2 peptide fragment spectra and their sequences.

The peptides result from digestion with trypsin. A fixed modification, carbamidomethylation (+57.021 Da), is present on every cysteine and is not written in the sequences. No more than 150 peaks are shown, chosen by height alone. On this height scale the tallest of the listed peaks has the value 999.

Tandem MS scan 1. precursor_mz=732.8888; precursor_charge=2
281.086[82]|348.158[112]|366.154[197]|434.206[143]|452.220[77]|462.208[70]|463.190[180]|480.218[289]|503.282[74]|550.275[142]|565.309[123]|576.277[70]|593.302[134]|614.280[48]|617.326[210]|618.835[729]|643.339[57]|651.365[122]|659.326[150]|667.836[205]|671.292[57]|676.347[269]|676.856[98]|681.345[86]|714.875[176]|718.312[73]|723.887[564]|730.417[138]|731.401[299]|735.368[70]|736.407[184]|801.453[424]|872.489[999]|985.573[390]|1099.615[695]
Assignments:
872.489	y8
618.835	y11++
1099.615	y10
723.887	precursor-H2O++
801.453	y7
985.573	y9
480.218	b4
676.347	y12++
617.326	y5
667.836	y12-NH3++
463.190	b4-NH3
730.417	y6
593.302	b5
565.309	a5
452.220	a4
576.277	b5-NH3
735.368	b7
462.208	b4-H2O
Leading candidate: IN(+0.98)HNIAALNTLNR
How sure: confident
Formula: C62H105N21O20; Residues whose order the peaks leave open: N9-R13

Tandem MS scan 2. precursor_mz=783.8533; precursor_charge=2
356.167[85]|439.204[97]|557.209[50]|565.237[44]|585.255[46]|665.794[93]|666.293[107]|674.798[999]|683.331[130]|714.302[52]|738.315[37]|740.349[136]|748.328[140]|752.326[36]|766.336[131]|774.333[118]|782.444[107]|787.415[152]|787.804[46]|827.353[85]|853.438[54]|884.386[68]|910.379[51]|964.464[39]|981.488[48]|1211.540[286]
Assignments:
674.798	y11++
1211.540	y10
748.328	y12++
740.349	y6
683.331	y5
666.293	y11-NH3++
665.794	y11-H2O++
356.167	b3
827.353	b7
884.386	b8
853.438	y7
981.488	y8
964.464	y8-NH3
Leading candidate: AFHN(+0.98)DQLGPFYEK
How sure: fairly confident
Formula: C73H99N17O22; Residues whose order the peaks leave open: N4-D5, P9-K13